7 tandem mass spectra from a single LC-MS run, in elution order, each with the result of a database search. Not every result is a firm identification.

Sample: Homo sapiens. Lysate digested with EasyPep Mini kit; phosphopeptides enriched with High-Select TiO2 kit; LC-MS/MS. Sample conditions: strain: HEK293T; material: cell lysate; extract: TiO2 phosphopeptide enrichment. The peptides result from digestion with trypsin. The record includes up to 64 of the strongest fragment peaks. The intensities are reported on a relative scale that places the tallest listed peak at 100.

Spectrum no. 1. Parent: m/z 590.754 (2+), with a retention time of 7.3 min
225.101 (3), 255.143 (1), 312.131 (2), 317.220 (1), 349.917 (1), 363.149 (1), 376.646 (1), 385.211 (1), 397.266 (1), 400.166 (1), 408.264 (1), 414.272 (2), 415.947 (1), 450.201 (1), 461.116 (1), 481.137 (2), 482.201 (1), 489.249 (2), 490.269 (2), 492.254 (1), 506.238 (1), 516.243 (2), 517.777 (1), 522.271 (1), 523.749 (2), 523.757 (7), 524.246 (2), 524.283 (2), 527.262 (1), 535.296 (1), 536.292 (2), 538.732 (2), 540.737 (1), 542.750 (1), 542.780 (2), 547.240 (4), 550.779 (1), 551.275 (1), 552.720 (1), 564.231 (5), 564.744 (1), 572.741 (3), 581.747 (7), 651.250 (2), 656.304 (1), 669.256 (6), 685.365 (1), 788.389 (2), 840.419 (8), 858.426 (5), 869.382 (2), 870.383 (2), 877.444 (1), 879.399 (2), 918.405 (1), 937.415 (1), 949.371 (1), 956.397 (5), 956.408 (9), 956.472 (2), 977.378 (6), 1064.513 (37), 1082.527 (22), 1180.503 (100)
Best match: SHSSNSS[+79.9663]PIGK - low; alternatively SHSS[+79.9663]NSSPIGK - very low; alternatively SHSSNS[+79.9663]SPIGK - very low
Same sequence; the site is what is uncertain.
Protein match: Telomere-associated protein RIF1 (RIF1, Q5UIP0)
Peak labels under the best match:
225.101 3 b2
255.143 1 ?
312.131 2 b3
317.220 1 y3
349.917 1 ?
363.149 1 ?
376.646 1 ?
385.211 1 ?
397.266 1 ?
400.166 1 ?
408.264 1 ?
414.272 2 y4
415.947 1 ?
450.201 1 ?
461.116 1 ?
481.137 2 ?
482.201 1 ?
489.249 2 ?
490.269 2 ?
492.254 1 ?
506.238 1 ?
516.243 2 ?
517.777 1 ?
522.271 1 ?
523.749 2 ?
523.757 7 ?
524.246 2 ?
524.283 2 ?
527.262 1 ?
535.296 1 ?
536.292 2 ?
538.732 2 y10-NH3++
540.737 1 ?
542.750 1 ?
542.780 2 ?
547.240 4 y10++
550.779 1 ?
551.275 1 ?
552.720 1 ?
564.231 5 ?
564.744 1 ?
572.741 3 ?
581.747 7 precursor-H2O++
651.250 2 ?
656.304 1 ?
669.256 6 b7-H3PO4
685.365 1 ?
788.389 2 ?
840.419 8 ?
858.426 5 y9-H3PO4
869.382 2 y8
870.383 2 ?
877.444 1 ?
879.399 2 b9-H3PO4
918.405 1 ?
937.415 1 ?
949.371 1 ?
956.397 5 ?
956.408 9 y9
956.472 2 ?
977.378 6 b9
1064.513 37 ?
1082.527 22 ?
1180.503 100 precursor

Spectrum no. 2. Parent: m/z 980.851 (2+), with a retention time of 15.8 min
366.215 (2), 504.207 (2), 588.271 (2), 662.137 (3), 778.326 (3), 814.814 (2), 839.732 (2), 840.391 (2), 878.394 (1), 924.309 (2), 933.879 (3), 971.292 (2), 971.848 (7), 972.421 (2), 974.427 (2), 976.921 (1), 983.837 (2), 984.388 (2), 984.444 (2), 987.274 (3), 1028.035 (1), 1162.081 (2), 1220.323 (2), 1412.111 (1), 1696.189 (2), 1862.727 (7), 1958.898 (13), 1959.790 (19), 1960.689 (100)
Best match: GY[+79.9663]DRGY[+79.9663]DDRDYYSR - low
Peak labels:
366.215 2 ?
504.207 2 ?
588.271 2 y4
662.137 3 ?
778.326 3 ?
814.814 2 ?
839.732 2 ?
840.391 2 ?
878.394 1 ?
924.309 2 ?
933.879 3 ?
971.292 2 ?
971.848 7 precursor-H2O++
972.421 2 ?
974.427 2 y7
976.921 1 ?
983.837 2 ?
984.388 2 ?
984.444 2 ?
987.274 3 b7
1028.035 1 ?
1162.081 2 ?
1220.323 2 ?
1412.111 1 ?
1696.189 2 ?
1862.727 7 ?
1958.898 13 ?
1959.790 19 ?
1960.689 100 precursor

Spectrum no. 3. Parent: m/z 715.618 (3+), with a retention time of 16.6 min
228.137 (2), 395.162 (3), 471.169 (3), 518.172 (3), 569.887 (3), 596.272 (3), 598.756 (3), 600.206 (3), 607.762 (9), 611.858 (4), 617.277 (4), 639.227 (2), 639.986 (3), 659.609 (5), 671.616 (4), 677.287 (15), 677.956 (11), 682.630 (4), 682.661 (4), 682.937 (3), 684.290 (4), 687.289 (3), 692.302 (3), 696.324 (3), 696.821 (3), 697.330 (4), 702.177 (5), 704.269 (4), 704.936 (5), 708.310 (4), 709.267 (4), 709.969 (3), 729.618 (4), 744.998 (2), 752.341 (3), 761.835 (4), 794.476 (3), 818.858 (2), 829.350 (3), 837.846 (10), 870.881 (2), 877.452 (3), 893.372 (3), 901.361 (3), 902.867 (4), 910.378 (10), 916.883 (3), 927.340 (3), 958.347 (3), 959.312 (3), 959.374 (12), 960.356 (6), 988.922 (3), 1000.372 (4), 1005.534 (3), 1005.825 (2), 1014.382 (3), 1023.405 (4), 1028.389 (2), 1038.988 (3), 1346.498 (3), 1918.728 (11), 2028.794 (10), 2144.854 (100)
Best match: VQY[+79.9663]TETEPY[+79.9663]HNYRER - low; alternatively VQY[+79.9663]TETEPYHNY[+79.9663]RER - very low
Same sequence; the site is what is uncertain.
Protein match: Zinc finger CCCH domain-containing protein 18 (ZC3H18, Q86VM9)
Peak labels under the best match:
228.137 2 b2
395.162 3 ?
471.169 3 b3
518.172 3 ?
569.887 3 ?
596.272 3 ?
598.756 3 y8-H2O++
600.206 3 ?
607.762 9 y8++
611.858 4 ?
617.277 4 ?
639.227 2 ?
639.986 3 ?
659.609 5 ?
671.616 4 ?
677.287 15 ?
677.956 11 ?
682.630 4 ?
682.661 4 ?
682.937 3 ?
684.290 4 ?
687.289 3 ?
692.302 3 ?
696.324 3 ?
696.821 3 ?
697.330 4 ?
702.177 5 ?
704.269 4 ?
704.936 5 ?
708.310 4 ?
709.267 4 ?
709.969 3 ?
729.618 4 ?
744.998 2 ?
752.341 3 ?
761.835 4 ?
794.476 3 ?
818.858 2 ?
829.350 3 y12-NH3++
837.846 10 y12++
870.881 2 ?
877.452 3 ?
893.372 3 ?
901.361 3 ?
902.867 4 ?
910.378 10 ?
916.883 3 ?
927.340 3 ?
958.347 3 ?
959.312 3 ?
959.374 12 y13++
960.356 6 ?
988.922 3 ?
1000.372 4 ?
1005.534 3 ?
1005.825 2 ?
1014.382 3 y14-H2O++
1023.405 4 y14++
1028.389 2 b8
1038.988 3 ?
1346.498 3 ?
1918.728 11 ?
2028.794 10 y14-NH3
2144.854 100 ?

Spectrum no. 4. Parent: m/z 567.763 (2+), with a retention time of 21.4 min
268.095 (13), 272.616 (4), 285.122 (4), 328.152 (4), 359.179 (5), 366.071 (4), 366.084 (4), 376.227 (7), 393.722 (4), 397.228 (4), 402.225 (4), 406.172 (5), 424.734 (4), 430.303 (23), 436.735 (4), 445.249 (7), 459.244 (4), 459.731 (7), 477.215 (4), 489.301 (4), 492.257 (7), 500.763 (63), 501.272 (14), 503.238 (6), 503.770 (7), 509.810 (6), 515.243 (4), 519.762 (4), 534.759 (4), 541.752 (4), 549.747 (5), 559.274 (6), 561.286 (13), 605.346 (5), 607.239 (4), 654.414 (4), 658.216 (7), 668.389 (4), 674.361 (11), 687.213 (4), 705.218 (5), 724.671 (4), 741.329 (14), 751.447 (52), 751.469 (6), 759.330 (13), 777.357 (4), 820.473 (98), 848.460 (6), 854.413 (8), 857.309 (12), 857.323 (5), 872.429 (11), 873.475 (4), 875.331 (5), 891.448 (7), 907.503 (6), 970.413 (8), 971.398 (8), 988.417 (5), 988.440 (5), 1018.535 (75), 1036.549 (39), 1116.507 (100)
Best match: ESS[+79.9663]PSHGLLK - fairly high; alternatively ES[+79.9663]SPSHGLLK - very low
Same sequence; the site is what is uncertain.
Protein match: Deubiquitinating protein VCPIP1 (VCPIP1, Q96JH7); Residues whose order the peaks leave open: P4-H6, G7-L8
Peak labels under the best match:
268.095 13 ?
272.616 4 ?
285.122 4 ?
328.152 4 ?
359.179 5 ?
366.071 4 b3-H2O
366.084 4 ?
376.227 7 y7++
393.722 4 ?
397.228 4 ?
402.225 4 ?
406.172 5 ?
424.734 4 ?
430.303 23 y4
436.735 4 ?
445.249 7 ?
459.244 4 ?
459.731 7 y8++
477.215 4 ?
489.301 4 ?
492.257 7 PSHGL internal
500.763 63 ?
501.272 14 ?
503.238 6 y9++
503.770 7 ?
509.810 6 ?
515.243 4 ?
519.762 4 ?
534.759 4 ?
541.752 4 ?
549.747 5 ?
559.274 6 ?
561.286 13 ?
605.346 5 ?
607.239 4 ?
654.414 4 ?
658.216 7 ?
668.389 4 ?
674.361 11 ?
687.213 4 b6-H2O
705.218 5 b6
724.671 4 ?
741.329 14 ?
751.447 52 y7
751.469 6 ?
759.330 13 ?
777.357 4 b8-H3PO4
820.473 98 y8-H3PO4
848.460 6 ?
854.413 8 ?
857.309 12 ?
857.323 5 b8-H2O
872.429 11 ?
873.475 4 ?
875.331 5 b8
891.448 7 ?
907.503 6 y9-H3PO4
970.413 8 b9-H2O
971.398 8 ?
988.417 5 b9
988.440 5 y9-NH3
1018.535 75 ?
1036.549 39 ?
1116.507 100 ?

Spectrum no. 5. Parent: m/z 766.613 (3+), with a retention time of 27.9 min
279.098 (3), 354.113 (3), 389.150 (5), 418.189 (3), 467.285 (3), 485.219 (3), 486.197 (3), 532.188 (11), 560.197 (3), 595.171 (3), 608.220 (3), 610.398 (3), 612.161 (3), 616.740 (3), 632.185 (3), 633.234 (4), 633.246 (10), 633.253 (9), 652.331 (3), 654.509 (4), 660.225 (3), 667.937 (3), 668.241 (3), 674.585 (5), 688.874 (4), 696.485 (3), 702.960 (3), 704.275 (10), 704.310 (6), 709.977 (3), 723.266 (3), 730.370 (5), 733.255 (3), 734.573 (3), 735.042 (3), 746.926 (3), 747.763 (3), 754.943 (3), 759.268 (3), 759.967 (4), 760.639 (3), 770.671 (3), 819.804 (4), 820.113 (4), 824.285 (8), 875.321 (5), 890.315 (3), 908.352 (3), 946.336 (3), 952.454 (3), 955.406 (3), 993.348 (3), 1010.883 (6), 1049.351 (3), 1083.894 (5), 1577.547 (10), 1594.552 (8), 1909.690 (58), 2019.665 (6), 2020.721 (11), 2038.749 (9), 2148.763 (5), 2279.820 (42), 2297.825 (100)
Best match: MEQPFY[+79.9663]HDDSYTATGY[+79.9663]GR - low; alternatively MEQPFYHDDSY[+79.9663]TATGY[+79.9663]GR - very low; alternatively MEQPFYHDDS[+79.9663]YTATGY[+79.9663]GR - very low
Same sequence; the site is what is uncertain.
Protein match: Transcription factor JunB (JUNB, P17275)
Peak labels under the best match:
279.098 3 ?
354.113 3 ?
389.150 5 b3
418.189 3 ?
467.285 3 ?
485.219 3 ?
486.197 3 b4
532.188 11 y4
560.197 3 ?
595.171 3 ?
608.220 3 ?
610.398 3 ?
612.161 3 ?
616.740 3 ?
632.185 3 ?
633.234 4 y5
633.246 10 ?
633.253 9 ?
652.331 3 ?
654.509 4 ?
660.225 3 ?
667.937 3 ?
668.241 3 ?
674.585 5 ?
688.874 4 ?
696.485 3 ?
702.960 3 ?
704.275 10 y6
704.310 6 ?
709.977 3 ?
723.266 3 ?
730.370 5 ?
733.255 3 ?
734.573 3 ?
735.042 3 ?
746.926 3 ?
747.763 3 ?
754.943 3 ?
759.268 3 ?
759.967 4 ?
760.639 3 ?
770.671 3 ?
819.804 4 ?
820.113 4 ?
824.285 8 b13-H2O++
875.321 5 b14-NH3++
890.315 3 ?
908.352 3 ?
946.336 3 y15-H2O++
952.454 3 ?
955.406 3 ?
993.348 3 ?
1010.883 6 ?
1049.351 3 ?
1083.894 5 y17++
1577.547 10 b12-NH3
1594.552 8 b12
1909.690 58 y15
2019.665 6 ?
2020.721 11 y16-NH3
2038.749 9 ?
2148.763 5 y17-H2O
2279.820 42 ?
2297.825 100 precursor

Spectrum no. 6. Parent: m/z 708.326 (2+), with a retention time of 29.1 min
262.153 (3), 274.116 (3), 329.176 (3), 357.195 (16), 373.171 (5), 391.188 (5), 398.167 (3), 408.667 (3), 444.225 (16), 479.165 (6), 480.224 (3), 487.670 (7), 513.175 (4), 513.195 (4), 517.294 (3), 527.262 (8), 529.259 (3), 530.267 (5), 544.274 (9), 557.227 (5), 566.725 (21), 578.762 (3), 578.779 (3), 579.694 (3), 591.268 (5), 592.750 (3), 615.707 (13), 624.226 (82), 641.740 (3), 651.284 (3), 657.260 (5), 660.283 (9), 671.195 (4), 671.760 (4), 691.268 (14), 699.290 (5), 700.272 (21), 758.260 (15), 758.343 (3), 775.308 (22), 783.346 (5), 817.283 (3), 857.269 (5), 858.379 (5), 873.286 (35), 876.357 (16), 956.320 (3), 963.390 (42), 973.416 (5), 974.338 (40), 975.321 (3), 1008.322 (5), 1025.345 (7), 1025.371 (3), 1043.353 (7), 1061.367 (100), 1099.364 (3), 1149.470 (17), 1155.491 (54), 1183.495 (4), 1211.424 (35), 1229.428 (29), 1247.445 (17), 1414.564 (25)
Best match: LFPADTS[+79.9663]PSTATK - very low; alternatively LFPADT[+79.9663]SPSTATK - very low
Same sequence; the site is what is uncertain.
Peak labels under the best match:
262.153 3 ?
274.116 3 ?
329.176 3 ?
357.195 16 ?
373.171 5 ?
391.188 5 ?
398.167 3 ?
408.667 3 ?
444.225 16 ?
479.165 6 ?
480.224 3 ?
487.670 7 ?
513.175 4 ?
513.195 4 ?
517.294 3 ?
527.262 8 ?
529.259 3 y11-H3PO4++
530.267 5 ?
544.274 9 b5
557.227 5 ?
566.725 21 ?
578.762 3 ?
578.779 3 ?
579.694 3 ?
591.268 5 ?
592.750 3 ?
615.707 13 ?
624.226 82 ?
641.740 3 ?
651.284 3 ?
657.260 5 ?
660.283 9 ?
671.195 4 ?
671.760 4 ?
691.268 14 ?
699.290 5 ?
700.272 21 ?
758.260 15 ?
758.343 3 ?
775.308 22 ?
783.346 5 ?
817.283 3 ?
857.269 5 ?
858.379 5 ?
873.286 35 ?
876.357 16 ?
956.320 3 ?
963.390 42 ?
973.416 5 ?
974.338 40 ?
975.321 3 ?
1008.322 5 ?
1025.345 7 ?
1025.371 3 ?
1043.353 7 ?
1061.367 100 ?
1099.364 3 ?
1149.470 17 ?
1155.491 54 y11
1183.495 4 ?
1211.424 35 ?
1229.428 29 ?
1247.445 17 ?
1414.564 25 ?

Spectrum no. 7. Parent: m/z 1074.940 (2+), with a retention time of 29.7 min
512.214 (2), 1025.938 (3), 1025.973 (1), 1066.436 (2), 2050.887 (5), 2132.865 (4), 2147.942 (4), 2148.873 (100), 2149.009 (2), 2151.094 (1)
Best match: TTKT[+79.9663]PEDGDY[+79.9663]SYEIIEK - very low; alternatively TTKT[+79.9663]PEDGDYSY[+79.9663]EIIEK - very low; alternatively TTKT[+79.9663]PEDGDYS[+79.9663]YEIIEK - very low
Same sequence; the site is what is uncertain.
Peak labels under the best match:
512.214 2 b4
1025.938 3 precursor-H3PO4++
1025.973 1 ?
1066.436 2 precursor-NH3++
2050.887 5 ?
2132.865 4 ?
2147.942 4 ?
2148.873 100 precursor
2149.009 2 ?
2151.094 1 ?